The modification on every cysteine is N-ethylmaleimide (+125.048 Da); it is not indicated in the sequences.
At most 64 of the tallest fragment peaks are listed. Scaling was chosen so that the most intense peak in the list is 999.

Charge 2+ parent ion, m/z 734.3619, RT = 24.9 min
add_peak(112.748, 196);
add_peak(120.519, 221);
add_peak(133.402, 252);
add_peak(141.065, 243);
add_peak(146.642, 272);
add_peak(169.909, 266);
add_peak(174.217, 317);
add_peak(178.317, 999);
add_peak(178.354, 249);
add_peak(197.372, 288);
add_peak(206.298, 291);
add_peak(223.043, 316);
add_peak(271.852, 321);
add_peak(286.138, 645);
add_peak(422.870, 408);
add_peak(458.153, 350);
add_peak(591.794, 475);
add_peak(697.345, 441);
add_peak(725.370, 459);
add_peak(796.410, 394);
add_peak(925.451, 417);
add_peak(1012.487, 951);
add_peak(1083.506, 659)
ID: VGEVASEVGQAHER
Estimated confidence: high, 90%
PTMs: none; Chemical formula: C60H98N20O23; Theoretical neutral mass: 1466.7114 Da; Intensity explained: 47%; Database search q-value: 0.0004; Protein: Myosin-binding domain-containing protein (FGENESH: predicted gene_2.281, A0A0K3CDJ2); Taxon: Rhodotorula toruloides; Precursor neutral mass: 1466.709 Da; Residues whose order the peaks leave open: V1-E3, G9-R14
Peak annotations:
697.345,y6
796.410,y7
925.451,y8
1012.487,y9
1083.506,y10
591.794,y11^2
286.138,b3
725.370,precursor-H2O^2

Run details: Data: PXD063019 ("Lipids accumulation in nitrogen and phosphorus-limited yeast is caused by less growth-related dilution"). Organisms in this study: Yarrowia lipolytica and Rhodotorula toruloides. Recorded for this sample: strain: IFO0880; material: cells; method: label-free data-dependent acquisition, Orbitrap Fusion Lumos. The peptides come from proteins digested with trypsin. The fragments were produced by HCD.